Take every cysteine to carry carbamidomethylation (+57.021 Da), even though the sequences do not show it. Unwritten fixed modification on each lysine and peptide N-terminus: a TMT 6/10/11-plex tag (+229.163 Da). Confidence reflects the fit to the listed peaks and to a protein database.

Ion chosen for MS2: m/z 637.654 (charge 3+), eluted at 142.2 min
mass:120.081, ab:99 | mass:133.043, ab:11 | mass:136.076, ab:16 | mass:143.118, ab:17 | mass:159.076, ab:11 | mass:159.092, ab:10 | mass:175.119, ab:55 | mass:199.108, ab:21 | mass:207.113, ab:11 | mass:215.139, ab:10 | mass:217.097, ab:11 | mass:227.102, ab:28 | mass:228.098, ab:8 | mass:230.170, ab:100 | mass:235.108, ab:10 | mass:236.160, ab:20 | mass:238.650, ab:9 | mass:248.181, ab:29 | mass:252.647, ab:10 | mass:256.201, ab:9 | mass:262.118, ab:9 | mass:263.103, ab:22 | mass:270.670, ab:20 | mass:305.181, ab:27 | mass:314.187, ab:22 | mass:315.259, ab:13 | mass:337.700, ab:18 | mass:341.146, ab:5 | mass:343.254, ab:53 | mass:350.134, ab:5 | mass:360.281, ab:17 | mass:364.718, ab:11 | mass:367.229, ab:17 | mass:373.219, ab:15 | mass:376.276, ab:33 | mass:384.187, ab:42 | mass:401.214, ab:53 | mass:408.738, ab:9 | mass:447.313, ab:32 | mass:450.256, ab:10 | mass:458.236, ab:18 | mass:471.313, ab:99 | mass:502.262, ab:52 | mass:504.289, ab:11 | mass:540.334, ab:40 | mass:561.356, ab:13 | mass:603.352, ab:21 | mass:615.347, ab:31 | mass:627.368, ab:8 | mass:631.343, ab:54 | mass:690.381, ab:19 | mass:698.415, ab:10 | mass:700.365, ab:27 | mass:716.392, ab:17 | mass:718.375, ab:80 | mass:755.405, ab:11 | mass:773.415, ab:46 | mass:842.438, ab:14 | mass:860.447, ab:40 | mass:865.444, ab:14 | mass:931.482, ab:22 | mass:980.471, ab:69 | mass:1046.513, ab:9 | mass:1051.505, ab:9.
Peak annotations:
ion	m/z
y1 +R	175.119
y3 +PE	401.214
y4 +T	502.262
y5 +L	615.347
y6 +T	716.392
y7 +G	773.415
y8 +S	860.447
y9 +A	931.482
y10 +D	1046.513
b1 +I	343.254
b2 +Q	471.313
b3 +C	631.343
b4 +S	718.375
b5 +F	865.444
b6 +D	980.471
b7 +A	1051.505
y3-NH3	384.187
y7-H2O	755.405
y8-H2O	842.438
b4-H2O	700.365
a1	315.259
a3	603.352
a4	690.381
AS internal	159.076
TP internal	199.108
SF-CO internal	207.113
TL internal	215.139
SF-H2O internal	217.097
PE internal	227.102
SF internal	235.108
FD internal	263.103
SFD internal	350.134
imm. F	120.081
imm. C(cam)	133.043
whole tag	230.170
Proposed peptides:
  IQCSFDASGTLTPER (confidence 99%)
Modified residues: only the fixed ones; Molecular formula: C78[13C]4H132N21[15N]O28S; Theoretical neutral mass: 1909.9407 Da; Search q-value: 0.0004; Measured neutral mass: 1909.940 Da; Residues the ladder does not order: P13-E14

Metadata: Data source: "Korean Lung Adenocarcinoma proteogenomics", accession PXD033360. The sample was taken from Homo sapiens. The sample: material: lung tissue; clinical group: never-smoker lung adenocarcinoma without EGFR or ALK alteration; extract: tryptic peptides, high-pH reversed-phase fraction, global proteome; fraction: 14. Protease for the digest: trypsin. Acquired on Q Exactive with HCD.